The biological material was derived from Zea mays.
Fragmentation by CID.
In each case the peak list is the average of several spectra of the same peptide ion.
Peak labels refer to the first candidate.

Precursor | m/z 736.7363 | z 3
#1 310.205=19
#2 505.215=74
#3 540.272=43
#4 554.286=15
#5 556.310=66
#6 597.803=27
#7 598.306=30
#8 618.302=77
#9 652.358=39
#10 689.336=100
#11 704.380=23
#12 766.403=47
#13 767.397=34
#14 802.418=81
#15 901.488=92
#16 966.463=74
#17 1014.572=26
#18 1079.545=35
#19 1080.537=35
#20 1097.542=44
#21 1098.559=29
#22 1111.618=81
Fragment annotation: 689.336: y7 | 901.488: y9 | 802.418: y8 | 1111.618: y11 | 618.302: y6 | 505.215: y5 | 966.463: b10-H2O | 556.310: y11 2+ | 766.403: b8 | 1097.542: b11 | 652.358: b7 | 1079.545: b11-H2O | 1080.537: b11-NH3 | 767.397: b8 M+1 | 1098.559: b11 M+1 | 1014.572: y10 | 310.205: int. PIV
Match: LPDGGLVNMSLPIVLAIGDADK
P(correct): 90%
Formula: C98H166N24O31S; Calculated monoisotopic mass: 2207.1872 Da; Bonds covered: 9 of 21; Residues the ladder does not order: L1-V7, M9-L11, G18-K22